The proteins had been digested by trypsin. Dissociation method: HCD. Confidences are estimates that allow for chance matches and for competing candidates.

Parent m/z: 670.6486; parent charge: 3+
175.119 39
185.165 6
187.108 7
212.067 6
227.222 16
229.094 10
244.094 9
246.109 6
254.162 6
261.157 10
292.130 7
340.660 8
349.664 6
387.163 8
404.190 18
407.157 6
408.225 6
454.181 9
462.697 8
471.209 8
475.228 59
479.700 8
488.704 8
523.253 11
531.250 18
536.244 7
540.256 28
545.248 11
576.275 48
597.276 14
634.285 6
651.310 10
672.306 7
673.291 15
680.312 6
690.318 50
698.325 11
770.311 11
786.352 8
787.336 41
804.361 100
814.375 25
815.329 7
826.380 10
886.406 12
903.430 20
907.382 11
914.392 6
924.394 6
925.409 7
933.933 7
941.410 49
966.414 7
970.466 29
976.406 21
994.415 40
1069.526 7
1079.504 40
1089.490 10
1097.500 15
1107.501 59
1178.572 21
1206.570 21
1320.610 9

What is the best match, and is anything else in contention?
RPDNNTQDVGVYQDFNK
Estimated confidence: high, 99%

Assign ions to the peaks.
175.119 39 none
185.165 6 none
187.108 7 none
212.067 6 none
227.222 16 none
229.094 10 none
244.094 9 none
246.109 6 none
254.162 6 b2
261.157 10 y2
292.130 7 none
340.660 8 b6-H2O 2+
349.664 6 b6 2+
387.163 8 none
404.190 18 none
407.157 6 internal YQD
408.225 6 y3
454.181 9 none
462.697 8 b8-NH3 2+
471.209 8 b8 2+
475.228 59 none
479.700 8 none
488.704 8 none
523.253 11 y4
531.250 18 none
536.244 7 none
540.256 28 none
545.248 11 none
576.275 48 none
597.276 14 b5
634.285 6 y5-NH3
651.310 10 y5
672.306 7 none
673.291 15 none
680.312 6 b12 2+
690.318 50 none
698.325 11 b6
770.311 11 none
786.352 8 none
787.336 41 none
804.361 100 none
814.375 25 y6
815.329 7 none
826.380 10 b7
886.406 12 none
903.430 20 none
907.382 11 none
914.392 6 none
924.394 6 none
925.409 7 none
933.933 7 none
941.410 49 b8
966.414 7 none
970.466 29 y8
976.406 21 none
994.415 40 none
1069.526 7 y9
1079.504 40 none
1089.490 10 none
1097.500 15 b10
1107.501 59 none
1178.572 21 none
1206.570 21 none
1320.610 9 none

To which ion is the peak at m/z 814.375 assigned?
The peak at m/z 814.375 is assigned to y6, which represents the last 6 residues (YQDFNK), charge 1+.

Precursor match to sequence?
Since the calculated m/z is 670.6486, the error works out to 0.0 ppm.